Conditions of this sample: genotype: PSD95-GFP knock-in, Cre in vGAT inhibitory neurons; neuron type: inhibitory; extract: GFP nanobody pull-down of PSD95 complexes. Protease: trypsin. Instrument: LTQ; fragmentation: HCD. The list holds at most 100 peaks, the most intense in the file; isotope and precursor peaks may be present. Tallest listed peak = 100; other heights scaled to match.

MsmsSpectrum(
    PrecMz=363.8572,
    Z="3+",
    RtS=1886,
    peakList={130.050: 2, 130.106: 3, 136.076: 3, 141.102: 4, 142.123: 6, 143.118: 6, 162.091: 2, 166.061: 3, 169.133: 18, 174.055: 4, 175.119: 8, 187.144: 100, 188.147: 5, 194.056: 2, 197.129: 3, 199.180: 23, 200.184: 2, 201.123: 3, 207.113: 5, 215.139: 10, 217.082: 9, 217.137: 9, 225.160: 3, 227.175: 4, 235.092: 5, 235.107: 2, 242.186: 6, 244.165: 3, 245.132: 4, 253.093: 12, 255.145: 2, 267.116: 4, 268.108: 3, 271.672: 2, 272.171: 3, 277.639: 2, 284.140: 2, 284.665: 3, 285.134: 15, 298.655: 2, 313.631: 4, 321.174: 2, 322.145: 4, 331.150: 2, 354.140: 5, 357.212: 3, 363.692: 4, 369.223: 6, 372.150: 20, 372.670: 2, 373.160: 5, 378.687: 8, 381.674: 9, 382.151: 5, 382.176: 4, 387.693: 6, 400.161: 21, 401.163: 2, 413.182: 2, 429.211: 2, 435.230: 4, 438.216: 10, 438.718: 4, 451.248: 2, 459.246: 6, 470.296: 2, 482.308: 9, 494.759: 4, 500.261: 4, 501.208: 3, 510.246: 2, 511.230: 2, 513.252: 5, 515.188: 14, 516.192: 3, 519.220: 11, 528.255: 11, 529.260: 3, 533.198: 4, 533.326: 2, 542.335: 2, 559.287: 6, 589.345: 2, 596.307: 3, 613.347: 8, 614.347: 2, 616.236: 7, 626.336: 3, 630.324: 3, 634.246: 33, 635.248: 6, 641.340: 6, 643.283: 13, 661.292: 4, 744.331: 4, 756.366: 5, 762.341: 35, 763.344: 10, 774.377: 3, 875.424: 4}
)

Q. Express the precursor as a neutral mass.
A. 1088.550 Da, which is the difference m/z − 1.00728 multiplied by 3.

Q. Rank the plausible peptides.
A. TLLKDFHDT
Certainty: high, 99%

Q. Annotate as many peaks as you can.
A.
a2: 187.144
y6: 762.341
y5: 634.246
int. LL-CO: 199.180
int. DFH: 400.161
y3: 372.150
int. FH: 285.134
int. DFHD: 515.188
int. HD: 253.093
y4: 519.220
int. KDFH: 528.255
b2: 215.139
y7^2+: 438.216
y6 13C: 763.344
y6^2+: 381.674
y2-H2O: 217.082
y5-H2O: 616.236
int. LK: 242.186
y5 13C: 635.248
y6-NH3^2+: 373.160
y3-H2O: 354.140
y2: 235.092
a2 13C: 188.147
int. LL: 227.175
y7: 875.424
y6^2+ 13C: 382.176
y8^2+: 494.759
y6-H2O: 744.331
y7^2+ 13C: 438.718
int. DFHD 13C: 516.192
int. LKD: 357.212
y4-H2O: 501.208
b2-H2O: 197.129
int. KDFH 13C: 529.260
y7-H2O^2+: 429.211
y6-H2O^2+: 372.670
int. LLKD: 470.296
int. DFH 13C: 401.163
int. LL-CO 13C: 200.184